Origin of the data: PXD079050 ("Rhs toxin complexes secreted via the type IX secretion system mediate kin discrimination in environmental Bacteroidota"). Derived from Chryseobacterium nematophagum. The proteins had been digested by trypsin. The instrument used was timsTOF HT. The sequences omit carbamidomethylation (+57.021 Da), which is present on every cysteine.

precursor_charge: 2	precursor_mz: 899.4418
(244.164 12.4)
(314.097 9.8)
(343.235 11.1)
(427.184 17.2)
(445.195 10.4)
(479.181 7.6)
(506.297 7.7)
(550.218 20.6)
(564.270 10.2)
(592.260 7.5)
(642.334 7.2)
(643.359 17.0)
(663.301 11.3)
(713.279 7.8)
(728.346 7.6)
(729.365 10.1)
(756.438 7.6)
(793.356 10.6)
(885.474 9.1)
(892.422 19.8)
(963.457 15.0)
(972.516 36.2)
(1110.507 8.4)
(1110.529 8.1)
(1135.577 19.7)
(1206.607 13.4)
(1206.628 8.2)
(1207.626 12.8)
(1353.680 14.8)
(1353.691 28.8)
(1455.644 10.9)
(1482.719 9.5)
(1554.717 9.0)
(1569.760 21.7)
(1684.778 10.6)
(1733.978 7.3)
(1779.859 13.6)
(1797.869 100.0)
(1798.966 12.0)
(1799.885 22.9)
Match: IDSEFAYSEIHYVPK - confident
Modified residues: none
Formula: C84H120N18O26
Calculated mass: 1796.8621 Da
Precursor error: +3.9 ppm
Matched intensity: 61%
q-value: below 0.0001
From protein: Aldehyde dehydrogenase family protein (D1632_17390, A0A3M7L7S5)
Location: 86-100
Residues whose order the peaks leave open: P14-K15
Identified fragments: 1797.869 [p], 972.516 [y8], 1569.760 [y13], 1135.577 [y9], 427.184 [b4-H2O], 643.359 [y5], 1353.680 [y11], 1206.607 [y10], 244.164 [y2], 663.301 [b6], 343.235 [y3], 1455.644 [b12], 1684.778 [y14], 445.195 [b4], 564.270 [a5], 1482.719 [y12], 885.474 [y7], 1554.717 [b13], 506.297 [y4], 756.438 [y6], 592.260 [b5]